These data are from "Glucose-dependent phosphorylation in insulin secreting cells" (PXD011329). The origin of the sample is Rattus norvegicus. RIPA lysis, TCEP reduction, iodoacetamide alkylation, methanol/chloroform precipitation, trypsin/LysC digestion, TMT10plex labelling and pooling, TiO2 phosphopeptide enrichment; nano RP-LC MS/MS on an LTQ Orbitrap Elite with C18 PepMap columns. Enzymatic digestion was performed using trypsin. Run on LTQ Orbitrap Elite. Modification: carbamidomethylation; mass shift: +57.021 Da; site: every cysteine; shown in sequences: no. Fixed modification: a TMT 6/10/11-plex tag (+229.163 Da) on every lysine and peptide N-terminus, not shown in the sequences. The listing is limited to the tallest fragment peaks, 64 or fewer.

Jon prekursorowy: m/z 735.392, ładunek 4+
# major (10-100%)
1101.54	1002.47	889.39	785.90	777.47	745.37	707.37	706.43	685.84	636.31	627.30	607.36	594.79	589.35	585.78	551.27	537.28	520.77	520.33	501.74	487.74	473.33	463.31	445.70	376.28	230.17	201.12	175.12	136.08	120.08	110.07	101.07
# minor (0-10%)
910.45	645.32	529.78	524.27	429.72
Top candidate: YEHDDIVSTVTVLSSGTQAVSGSK (confident, 99%)
Modified residues: only the fixed ones
Bond coverage: 12 of 23
Protein: Methylosome protein WDR77 (Wdr77, Q4QR85)
Position in protein: 122-145
Taxon: Rattus norvegicus
Precursor neutral mass: 2937.539 Da
Residues whose order the peaks leave open: Y1-D5, V10-T11, V12-Q18
Annotated peaks: imm(Q) = 101.07, imm(H) = 110.07, imm(Y) = 136.08, internal TV = 201.12, whole tag = 230.17, y1 = 376.28, y2 = 463.31, b6^2 = 501.74, y3 = 520.33, b7^2 = 551.27, b8-H2O^2 = 585.78, y4-H2O = 589.35, b8^2 = 594.79, y4 = 607.36, b9-H2O^2 = 636.31, b9^2 = 645.32, b10-H2O^2 = 685.84, y5 = 706.43, b11^2 = 745.37, y6 = 777.47, b12-H2O^2 = 785.90, b5 = 889.39, b6 = 1002.47, b7 = 1101.54